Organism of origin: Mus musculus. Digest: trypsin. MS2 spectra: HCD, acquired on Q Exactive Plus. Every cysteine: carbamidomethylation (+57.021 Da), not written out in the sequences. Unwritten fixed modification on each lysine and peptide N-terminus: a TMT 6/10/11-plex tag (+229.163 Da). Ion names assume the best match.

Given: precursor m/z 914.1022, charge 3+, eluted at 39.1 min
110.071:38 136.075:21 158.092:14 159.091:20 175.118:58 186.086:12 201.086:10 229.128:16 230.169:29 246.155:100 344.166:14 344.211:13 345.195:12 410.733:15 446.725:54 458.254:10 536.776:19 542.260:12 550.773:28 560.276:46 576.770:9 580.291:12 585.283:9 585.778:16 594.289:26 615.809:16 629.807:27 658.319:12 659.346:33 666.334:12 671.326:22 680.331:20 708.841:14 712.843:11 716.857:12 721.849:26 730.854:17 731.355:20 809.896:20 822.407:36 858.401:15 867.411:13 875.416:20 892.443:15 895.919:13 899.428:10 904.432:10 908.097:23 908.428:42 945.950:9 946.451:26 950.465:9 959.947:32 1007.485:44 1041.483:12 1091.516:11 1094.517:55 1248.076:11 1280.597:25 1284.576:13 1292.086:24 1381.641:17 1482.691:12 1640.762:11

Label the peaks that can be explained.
[(175.118, "y1"), (246.155, "y2"), (560.276, "y6"), (659.346, "y7"), (822.407, "y8"), (950.465, "y9"), (1007.485, "y10"), (1094.517, "y11"), (1280.597, "y12"), (1381.641, "y13"), (1482.691, "y14"), (1640.762, "y16"), (344.211, "b1"), (458.254, "b2"), (892.443, "b5"), (446.725, "b5^2"), (550.773, "b7^2"), (594.289, "b8^2"), (629.807, "b9^2"), (680.331, "b10^2"), (730.854, "b11^2"), (867.411, "b13^2"), (895.919, "b14^2"), (959.947, "b15^2"), (1041.483, "b16^2"), (1248.076, "b21^2"), (158.092, "y1-17"), (229.128, "y2-17"), (542.260, "y6-18"), (875.416, "b5-17"), (946.451, "b6-17"), (585.283, "b8-18^2"), (585.778, "b8-17^2"), (671.326, "b10-18^2"), (721.849, "b11-18^2"), (858.401, "b13-18^2"), (908.097, "precursor-18^3"), (908.428, "precursor-17^3"), (186.086, "int GQ"), (201.086, "int AE"), (110.071, "imm H"), (136.075, "imm Y"), (159.091, "imm W"), (230.169, "whole tag"), (731.355, "b11^2 iso1")]

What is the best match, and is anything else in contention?
NNYRN(+0.98)AHSATTWSGQYVGGAEAR
Confidence: 0.98
Not ruled out: none found

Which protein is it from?
Streptavidin (P22629, Streptomyces avidinii), residues 105 to 127.

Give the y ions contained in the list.
y1, y2, y6, y7, y8, y9, y10, y11, y12, y13, y14 and y16.

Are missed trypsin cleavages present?
It contains 1, located after R4.

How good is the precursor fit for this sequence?
Compared with the calculated m/z (914.1057), the error amounts to -3.8 ppm.